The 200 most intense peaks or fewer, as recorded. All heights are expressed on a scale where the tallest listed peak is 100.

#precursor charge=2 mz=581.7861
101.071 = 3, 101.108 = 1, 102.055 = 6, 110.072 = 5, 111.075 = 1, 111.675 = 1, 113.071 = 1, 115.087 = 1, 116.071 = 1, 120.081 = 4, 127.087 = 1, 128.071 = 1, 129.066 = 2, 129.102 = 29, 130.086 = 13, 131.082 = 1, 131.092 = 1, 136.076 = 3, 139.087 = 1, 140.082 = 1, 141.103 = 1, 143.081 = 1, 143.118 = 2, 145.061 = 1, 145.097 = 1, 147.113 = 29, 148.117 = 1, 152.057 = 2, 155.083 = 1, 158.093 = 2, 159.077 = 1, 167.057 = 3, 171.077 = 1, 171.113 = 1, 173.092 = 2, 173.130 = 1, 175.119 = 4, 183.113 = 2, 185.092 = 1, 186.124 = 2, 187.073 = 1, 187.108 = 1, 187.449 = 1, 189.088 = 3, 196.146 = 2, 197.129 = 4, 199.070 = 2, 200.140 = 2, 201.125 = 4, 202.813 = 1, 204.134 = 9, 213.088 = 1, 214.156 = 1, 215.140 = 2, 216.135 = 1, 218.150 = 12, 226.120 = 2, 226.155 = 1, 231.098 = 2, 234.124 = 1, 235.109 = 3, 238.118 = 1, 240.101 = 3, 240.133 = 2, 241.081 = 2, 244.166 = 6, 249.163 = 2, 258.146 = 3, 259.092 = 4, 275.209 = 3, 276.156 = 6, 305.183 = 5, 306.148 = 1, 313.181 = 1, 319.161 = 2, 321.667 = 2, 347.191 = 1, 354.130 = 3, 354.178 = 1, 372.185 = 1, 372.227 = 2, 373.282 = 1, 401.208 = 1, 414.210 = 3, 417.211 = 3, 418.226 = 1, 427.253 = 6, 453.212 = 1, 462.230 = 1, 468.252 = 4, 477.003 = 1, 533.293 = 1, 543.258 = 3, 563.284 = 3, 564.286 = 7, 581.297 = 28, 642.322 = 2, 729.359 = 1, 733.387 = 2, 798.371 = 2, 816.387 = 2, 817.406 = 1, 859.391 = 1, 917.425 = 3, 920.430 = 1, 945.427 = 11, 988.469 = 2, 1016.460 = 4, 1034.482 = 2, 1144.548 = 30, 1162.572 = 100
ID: RAADEVSSEAK, 99%
Calculated mass: 1161.5626 Da
Share of listed intensity explained: 50%
Backbone bonds with an ion: 7 of 10
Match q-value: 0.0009
Precursor neutral mass: 1161.558 Da
Order not shown by the fragments: R1-D4
Marked peaks:
ion	m/z
y1	147.113
y2	218.150
y3	347.191
b4	414.210
b5	543.258
b6	642.322
b6^2	321.667
b7	729.359
b8	816.387
b9	945.427
b10	1016.460
y1-H2O	129.102
y1-NH3	130.086
y2-H2O	200.140
y2-NH3	201.125
y9-H2O	917.425
y10-H2O	988.469
b8-H2O	798.371
precursor	1162.572
imm. K	101.108
imm. E	102.055
y1-NH3+i	131.092
y1+i	148.117

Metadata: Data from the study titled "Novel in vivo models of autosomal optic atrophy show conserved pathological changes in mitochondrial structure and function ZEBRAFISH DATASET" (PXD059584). This one is from Danio rerio. The sample: material: larval heads. The protease here was trypsin. Analysis was carried out on Q Exactive. Charge deconvolution was applied to those fragments whose charge was readable.